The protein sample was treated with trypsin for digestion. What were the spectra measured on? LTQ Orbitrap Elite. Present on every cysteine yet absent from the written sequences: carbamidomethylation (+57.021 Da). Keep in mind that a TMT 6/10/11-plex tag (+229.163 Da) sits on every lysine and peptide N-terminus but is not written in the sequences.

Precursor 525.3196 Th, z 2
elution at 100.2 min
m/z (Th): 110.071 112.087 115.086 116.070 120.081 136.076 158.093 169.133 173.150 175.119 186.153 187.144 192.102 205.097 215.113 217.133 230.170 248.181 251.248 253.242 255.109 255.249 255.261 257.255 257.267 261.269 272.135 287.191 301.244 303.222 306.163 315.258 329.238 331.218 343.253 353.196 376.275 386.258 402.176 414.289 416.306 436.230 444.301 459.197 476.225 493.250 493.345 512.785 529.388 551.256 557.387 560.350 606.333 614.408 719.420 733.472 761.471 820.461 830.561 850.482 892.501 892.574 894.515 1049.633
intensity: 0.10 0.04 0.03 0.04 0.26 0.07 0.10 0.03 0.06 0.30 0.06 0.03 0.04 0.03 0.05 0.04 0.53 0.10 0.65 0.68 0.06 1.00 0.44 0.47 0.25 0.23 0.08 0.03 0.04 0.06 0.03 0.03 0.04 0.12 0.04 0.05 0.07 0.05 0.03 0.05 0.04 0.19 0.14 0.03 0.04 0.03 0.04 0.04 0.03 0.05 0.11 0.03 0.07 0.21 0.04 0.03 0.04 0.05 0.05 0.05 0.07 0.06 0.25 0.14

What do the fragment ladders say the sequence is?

The uncharged mass of the precursor at m/z 525.3196 (2+) is 1048.625 Da.

y fragments, read from the C-terminus, starting with one water and one proton (19.018):
y1 175.119: +156.101 = R
y3 436.230: +261.111 = a gap that may be F + N (this step gives no order)
y4 493.250: +57.020 = G
y5 606.333: +113.083 = L/I
y6 719.420: +113.087 = L/I
From the end of the y ladder to the whole peptide (MH+): 330.21 = T with the terminal +229.16

b series (read from the N-terminus; start 1.007, a proton):
b1 331.218: +330.211 = T with the terminal +229.16
b2 444.301: +113.083 = L/I
b3 557.387: +113.086 = L/I
b4 614.408: +57.021 = G
b5 761.471: +147.063 = F
Subtracting water and the last b ion from MH+: 270.15 = a gap that may be N + R (this step gives no order)

Between the cleavages of b 761.471 and y 175.119, by the precursor mass: 114.05 = N

The spectrum matches TILGFNR, whose calculated mass is 1048.623 Da. These steps cannot tell L from I.

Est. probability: 99%
Labelled peaks: immonium R-NH3 (112.087), immonium F (120.081), y1-NH3 (158.093), y1 (175.119), cleaved tag (230.170), y2-NH3 (272.135), a1 (303.222), b1 (331.218), a2 (416.306), y3 (436.230), b2 (444.301), y4-NH3 (476.225), y4 (493.250), a3 (529.388), b3 (557.387), y5 (606.333), b4 (614.408), y6 (719.420), b5 (761.471), p (1049.633)